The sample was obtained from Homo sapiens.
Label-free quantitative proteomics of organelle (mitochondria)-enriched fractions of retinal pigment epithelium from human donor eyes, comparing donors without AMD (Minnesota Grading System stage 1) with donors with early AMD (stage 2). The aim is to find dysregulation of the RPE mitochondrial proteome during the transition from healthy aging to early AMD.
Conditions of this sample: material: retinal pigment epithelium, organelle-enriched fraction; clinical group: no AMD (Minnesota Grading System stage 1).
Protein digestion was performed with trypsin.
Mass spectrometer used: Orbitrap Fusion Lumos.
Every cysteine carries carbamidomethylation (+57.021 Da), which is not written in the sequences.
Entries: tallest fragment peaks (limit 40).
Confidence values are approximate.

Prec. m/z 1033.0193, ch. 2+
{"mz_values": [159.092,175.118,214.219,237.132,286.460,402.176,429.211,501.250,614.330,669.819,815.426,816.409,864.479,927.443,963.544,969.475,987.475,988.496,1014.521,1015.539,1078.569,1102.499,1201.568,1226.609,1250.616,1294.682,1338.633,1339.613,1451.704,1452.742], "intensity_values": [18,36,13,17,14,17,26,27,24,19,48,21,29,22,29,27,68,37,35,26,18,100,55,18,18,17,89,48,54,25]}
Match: LVGCAIIHVN(deam)GDSPEEVVR [90%]
Modifications: deamidation on N10
Formula: C88H145N25O30S
Error: -3.4 ppm
Matched intensity: 66%
Backbone bonds with an ion: 8 of 18
Protein match: 2-oxoadipate dehydrogenase complex component E1 (DHTKD1, Q96HY7)
Protein positions: 389-407
Precursor neutral mass: 2064.024 Da
Stretches of unproven order: L1-A5, G11-D12, S13-V18
Interpreted peaks:
175.12,y1+
237.13,internal HV
501.25,b5+
614.33,b6+
669.82,y12++
815.43,y7+
864.48,b8+
963.54,b9+
969.48,y9-H2O+
987.48,y9+
1078.57,b10+
1102.50,y10+
1201.57,y11+
1250.62,b12+
1338.63,y12+
1451.70,y13+